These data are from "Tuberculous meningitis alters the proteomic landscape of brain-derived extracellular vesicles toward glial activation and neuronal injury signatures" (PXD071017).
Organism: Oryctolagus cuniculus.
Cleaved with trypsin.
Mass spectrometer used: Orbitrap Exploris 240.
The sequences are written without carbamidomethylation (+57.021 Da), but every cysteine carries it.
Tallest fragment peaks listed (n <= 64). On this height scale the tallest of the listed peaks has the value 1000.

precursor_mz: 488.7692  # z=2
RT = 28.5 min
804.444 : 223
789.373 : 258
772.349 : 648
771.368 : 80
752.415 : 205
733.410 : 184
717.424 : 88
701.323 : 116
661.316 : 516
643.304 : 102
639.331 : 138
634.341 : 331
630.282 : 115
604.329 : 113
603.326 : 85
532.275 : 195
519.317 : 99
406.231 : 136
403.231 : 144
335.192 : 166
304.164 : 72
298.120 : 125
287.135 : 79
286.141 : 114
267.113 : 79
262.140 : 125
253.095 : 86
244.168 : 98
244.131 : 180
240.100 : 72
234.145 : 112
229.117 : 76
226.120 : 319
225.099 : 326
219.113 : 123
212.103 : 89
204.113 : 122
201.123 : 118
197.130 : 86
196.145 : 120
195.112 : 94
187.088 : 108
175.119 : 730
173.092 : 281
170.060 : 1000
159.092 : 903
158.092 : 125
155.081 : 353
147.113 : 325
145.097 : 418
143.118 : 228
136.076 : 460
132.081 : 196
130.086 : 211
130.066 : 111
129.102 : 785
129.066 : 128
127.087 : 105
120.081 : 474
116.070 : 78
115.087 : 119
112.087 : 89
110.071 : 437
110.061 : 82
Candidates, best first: {"ATAVDIATSK": 0.99}
Modifications: none
Formula: C41H73N11O16
Calculated mass: 975.5237 Da
Explained intensity: 30%
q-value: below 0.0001
Protein: Heat shock 70 kDa protein 12A (HSPA12A, A0A5F9C155)
Residues: 680-689
Observed mass: 975.524 Da
Peak assignments:
y1-H2O 129.102
y1-NH3 130.086
a2 145.097
y1 147.113
b2-H2O 155.081
b2 173.092
b3-H2O 226.120
y2 234.145
b3 244.131
int(AVD) 286.141
y3 335.192
y4 406.231
y5 519.317
y6 634.341
y7 733.410
y8 804.444
Probably mixed in: WQEEVER, charge 2, m/z 488.23; its peaks: y1 175.119, y2 304.164, y3 403.231, y4 532.275, y5 661.316, y6 789.373